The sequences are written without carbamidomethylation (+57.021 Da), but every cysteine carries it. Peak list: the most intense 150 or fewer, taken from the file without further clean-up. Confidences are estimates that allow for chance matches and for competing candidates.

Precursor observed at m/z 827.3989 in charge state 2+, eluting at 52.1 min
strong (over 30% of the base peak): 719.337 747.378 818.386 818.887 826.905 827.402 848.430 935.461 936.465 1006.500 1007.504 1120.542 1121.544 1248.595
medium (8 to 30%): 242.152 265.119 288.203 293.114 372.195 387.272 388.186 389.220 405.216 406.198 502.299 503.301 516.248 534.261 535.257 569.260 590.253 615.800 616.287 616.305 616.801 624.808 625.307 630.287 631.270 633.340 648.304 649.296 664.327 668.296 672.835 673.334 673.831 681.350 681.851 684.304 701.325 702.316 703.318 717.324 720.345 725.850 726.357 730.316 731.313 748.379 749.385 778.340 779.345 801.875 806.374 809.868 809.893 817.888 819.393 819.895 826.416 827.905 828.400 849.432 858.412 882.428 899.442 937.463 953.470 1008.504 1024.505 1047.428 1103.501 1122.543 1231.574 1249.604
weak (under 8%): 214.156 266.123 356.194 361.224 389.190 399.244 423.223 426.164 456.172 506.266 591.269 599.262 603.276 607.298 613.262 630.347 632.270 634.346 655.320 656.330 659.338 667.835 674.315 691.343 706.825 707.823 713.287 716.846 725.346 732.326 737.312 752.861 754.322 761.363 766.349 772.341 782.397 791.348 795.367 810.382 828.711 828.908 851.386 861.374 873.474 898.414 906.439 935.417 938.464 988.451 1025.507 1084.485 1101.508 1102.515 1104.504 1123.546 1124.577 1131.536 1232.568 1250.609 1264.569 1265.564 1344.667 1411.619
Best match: EYLQNASTNMDVLR
Conf.: confident
Modifications: none; Theoretical neutral mass: 1652.7828 Da; Precursor neutral mass: 1652.783 Da; Stretches of unproven order: E1-Y2, L13-R14
Assigned peaks:
| m/z | ion |
|---|---|
| 214.156 | int LQ-CO |
| 242.152 | int LQ |
| 265.119 | a2+ |
| 266.123 | a2+ isotope |
| 288.203 | y2+ |
| 293.114 | b2+ |
| 356.194 | int LQN |
| 387.272 | y3+ |
| 388.186 | b3-H2O+ |
| 389.190 | b3-H2O+ isotope |
| 405.216 | int YLQ |
| 406.198 | b3+ |
| 502.299 | y4+ |
| 503.301 | y4+ isotope |
| 516.248 | b4-H2O+ |
| 534.261 | b4+ |
| 615.800 | y11-H2O++ |
| 616.287 | y11-NH3++ |
| 616.305 | y11-H2O++ isotope |
| 616.801 | y11-H2O++ 2nd isotope |
| 624.808 | y11++ |
| 625.307 | y11++ isotope |
| 630.287 | b5-H2O+ |
| 631.270 | b5-NH3+ |
| 632.270 | b5-NH3+ isotope |
| 633.340 | y5+ |
| 634.346 | y5+ isotope |
| 648.304 | b5+ |
| 672.835 | y12-NH3++ |
| 673.334 | y12-NH3++ isotope |
| 673.831 | y12-NH3++ 2nd isotope |
| 681.350 | y12++ |
| 681.851 | y12++ isotope |
| 691.343 | a6+ |
| 701.325 | b6-H2O+ |
| 702.316 | b6-NH3+ |
| 703.318 | b6-NH3+ isotope |
| 719.337 | b6+ |
| 720.345 | b6+ isotope |
| 747.378 | y6+ |
| 748.379 | y6+ isotope |
| 749.385 | y6+ 2nd isotope |
| 806.374 | b7+ |
| 818.386 | precursor-H2O++ |
| 818.887 | precursor-NH3++ |
| 819.393 | precursor-NH3++ isotope |
| 819.895 | precursor-NH3++ 2nd isotope |
| 827.402 | precursor++ |
| 827.905 | precursor++ isotope |
| 828.400 | precursor++ 2nd isotope |
| 828.908 | precursor++ 3rd isotope |
| 848.430 | y7+ |
| 849.432 | y7+ isotope |
| 935.461 | y8+ |
| 936.465 | y8+ isotope |
| 937.463 | y8+ 2nd isotope |
| 938.464 | y8+ 3rd isotope |
| 1006.500 | y9+ |
| 1007.504 | y9+ isotope |
| 1008.504 | y9+ 2nd isotope |
| 1120.542 | y10+ |
| 1121.544 | y10+ isotope |
| 1122.543 | y10+ 2nd isotope |
| 1123.546 | y10+ 3rd isotope |
| 1231.574 | y11-NH3+ |
| 1232.568 | y11-NH3+ isotope |
| 1248.595 | y11+ |
| 1249.604 | y11+ isotope |
| 1250.609 | y11+ 2nd isotope |
| 1344.667 | y12-NH3+ |

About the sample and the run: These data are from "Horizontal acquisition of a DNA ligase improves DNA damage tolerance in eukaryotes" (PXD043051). Sample from Adineta vaga. The sample: material: whole animal soluble protein extract. Proteins were proteolysed with trypsin. Source instrument: timsTOF Pro.